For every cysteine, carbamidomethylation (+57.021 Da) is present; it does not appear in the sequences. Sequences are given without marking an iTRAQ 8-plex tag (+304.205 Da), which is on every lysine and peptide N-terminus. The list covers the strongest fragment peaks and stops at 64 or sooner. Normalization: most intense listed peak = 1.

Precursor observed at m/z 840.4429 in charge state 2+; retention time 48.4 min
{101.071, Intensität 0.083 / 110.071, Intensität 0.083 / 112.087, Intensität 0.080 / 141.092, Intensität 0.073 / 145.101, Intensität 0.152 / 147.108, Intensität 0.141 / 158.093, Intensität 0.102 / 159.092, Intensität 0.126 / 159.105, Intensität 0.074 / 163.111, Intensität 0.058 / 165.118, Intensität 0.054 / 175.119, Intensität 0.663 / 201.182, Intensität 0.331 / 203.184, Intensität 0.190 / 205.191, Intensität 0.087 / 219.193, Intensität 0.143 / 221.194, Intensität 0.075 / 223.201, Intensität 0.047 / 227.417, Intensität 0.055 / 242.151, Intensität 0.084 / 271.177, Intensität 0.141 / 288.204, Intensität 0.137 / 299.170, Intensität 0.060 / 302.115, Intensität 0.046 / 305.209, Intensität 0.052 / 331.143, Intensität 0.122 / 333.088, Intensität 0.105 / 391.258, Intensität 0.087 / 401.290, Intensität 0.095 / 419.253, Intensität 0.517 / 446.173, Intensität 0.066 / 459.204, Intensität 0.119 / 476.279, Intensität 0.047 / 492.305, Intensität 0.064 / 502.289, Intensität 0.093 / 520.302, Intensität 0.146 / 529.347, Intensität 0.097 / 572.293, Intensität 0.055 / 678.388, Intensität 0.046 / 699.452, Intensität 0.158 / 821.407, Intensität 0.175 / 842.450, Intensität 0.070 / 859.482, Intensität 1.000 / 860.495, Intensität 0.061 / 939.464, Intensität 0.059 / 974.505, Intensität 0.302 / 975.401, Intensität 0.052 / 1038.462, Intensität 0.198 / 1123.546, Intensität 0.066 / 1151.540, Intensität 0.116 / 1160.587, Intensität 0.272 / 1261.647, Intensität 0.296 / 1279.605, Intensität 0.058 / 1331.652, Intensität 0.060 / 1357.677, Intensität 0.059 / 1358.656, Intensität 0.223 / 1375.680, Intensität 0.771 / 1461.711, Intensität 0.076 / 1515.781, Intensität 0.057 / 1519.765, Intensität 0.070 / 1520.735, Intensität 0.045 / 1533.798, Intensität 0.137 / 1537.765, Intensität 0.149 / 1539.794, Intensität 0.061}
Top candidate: NTWDCGLQILR
Certainty: very strong, 99%
Modifications: only the fixed ones | Bond coverage: 10 of 10 | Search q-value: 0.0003
Assigned peaks: 175.119: y1; 288.204: y2; 401.290: y3; 529.347: y4; 699.452: y6; 859.482: y7; 974.505: y8; 1160.587: y9; 1261.647: y10; 419.253: b1; 520.302: b2; 821.407: b4; 1038.462: b6; 1151.540: b7; 1279.605: b8; 158.093: y1-NH3; 271.177: y2-NH3; 842.450: y7-NH3; 502.289: b2-H2O; 1375.680: b9-NH3; 391.258: a1; 492.305: a2; 678.388: a3; 1123.546: a7; 242.151: internal-LQ; 299.170: internal-GLQ; 302.115: internal-WD; 331.143: internal-CGL; 333.088: internal-DCG; 446.173: internal-DCGL; 459.204: internal-CGLQ; 101.071: Q immonium; 112.087: R-NH3 immonium; 159.092: W immonium

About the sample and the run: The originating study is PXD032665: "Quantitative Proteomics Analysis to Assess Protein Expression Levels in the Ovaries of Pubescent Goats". Sample from Capra hircus. The sample: strain: Anhui white goat; material: ovary; itraq mix: prepubertal and pubertal ovaries. The sample was digested using trypsin. Mass spectrometer used: Q Exactive HF.